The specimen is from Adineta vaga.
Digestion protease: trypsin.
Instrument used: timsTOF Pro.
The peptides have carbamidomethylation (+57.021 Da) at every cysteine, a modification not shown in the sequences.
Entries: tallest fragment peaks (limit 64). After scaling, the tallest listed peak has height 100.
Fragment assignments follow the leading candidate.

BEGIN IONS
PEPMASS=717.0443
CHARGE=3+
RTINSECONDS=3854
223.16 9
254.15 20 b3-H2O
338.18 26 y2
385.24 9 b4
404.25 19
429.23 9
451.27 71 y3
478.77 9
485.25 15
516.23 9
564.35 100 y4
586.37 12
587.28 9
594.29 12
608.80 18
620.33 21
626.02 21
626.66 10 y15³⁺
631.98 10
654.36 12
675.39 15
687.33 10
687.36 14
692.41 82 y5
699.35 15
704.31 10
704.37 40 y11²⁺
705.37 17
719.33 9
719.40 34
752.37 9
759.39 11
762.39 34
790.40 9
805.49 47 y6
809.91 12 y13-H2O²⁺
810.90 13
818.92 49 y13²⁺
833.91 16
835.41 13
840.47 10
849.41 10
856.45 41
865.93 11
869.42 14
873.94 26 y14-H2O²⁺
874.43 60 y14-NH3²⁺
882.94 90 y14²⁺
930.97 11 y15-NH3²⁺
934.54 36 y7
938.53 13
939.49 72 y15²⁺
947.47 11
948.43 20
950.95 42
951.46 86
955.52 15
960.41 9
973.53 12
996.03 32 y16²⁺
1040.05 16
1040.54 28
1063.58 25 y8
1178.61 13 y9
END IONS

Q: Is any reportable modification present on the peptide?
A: Negative.

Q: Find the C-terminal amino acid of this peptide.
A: R = arginine.

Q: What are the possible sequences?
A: ASLLQNDTKDEELQILYR
Estimated confidence: high